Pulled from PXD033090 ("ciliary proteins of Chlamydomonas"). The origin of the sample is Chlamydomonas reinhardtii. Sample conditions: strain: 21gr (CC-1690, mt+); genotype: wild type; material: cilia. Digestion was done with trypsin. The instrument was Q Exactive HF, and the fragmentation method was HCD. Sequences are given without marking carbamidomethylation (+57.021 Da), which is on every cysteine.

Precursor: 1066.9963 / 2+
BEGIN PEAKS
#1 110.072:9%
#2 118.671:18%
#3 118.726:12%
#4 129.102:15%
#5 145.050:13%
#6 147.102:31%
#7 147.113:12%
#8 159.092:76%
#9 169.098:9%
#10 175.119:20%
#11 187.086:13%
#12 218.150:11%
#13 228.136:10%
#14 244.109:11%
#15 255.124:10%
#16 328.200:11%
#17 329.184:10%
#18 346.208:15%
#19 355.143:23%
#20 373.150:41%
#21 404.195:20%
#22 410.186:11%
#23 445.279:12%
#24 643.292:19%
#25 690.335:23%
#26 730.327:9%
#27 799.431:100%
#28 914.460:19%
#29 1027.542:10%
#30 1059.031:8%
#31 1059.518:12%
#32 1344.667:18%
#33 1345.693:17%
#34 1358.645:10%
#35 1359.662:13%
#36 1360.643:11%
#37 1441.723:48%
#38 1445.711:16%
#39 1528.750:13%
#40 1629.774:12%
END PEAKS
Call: EGWMTSPTSELDPEQVQAK (secure)
Modifications: none
Chemical formula: C91H141N23O34S
Calculated monoisotopic mass: 2131.9732 Da
Matched intensity: 61%
Bonds covered: 11 of 18
Source protein: AAA+ ATPase domain-containing protein (CHLRE_02g107050v5, A0A2K3E2P7)
Assignments:
- 147.113: y1
- 218.150: y2
- 346.208: y3
- 445.279: y4
- 799.431: y7
- 914.460: y8
- 1027.542: y9
- 1344.667: y12
- 1441.723: y13
- 1528.750: y14
- 373.150: b3
- 129.102: y1-H2O
- 328.200: y3-H2O
- 329.184: y3-NH3
- 355.143: b3-H2O
- 228.136: int QV
- 244.109: int GW
- 643.292: int PTSELD
- 159.092: Imm-W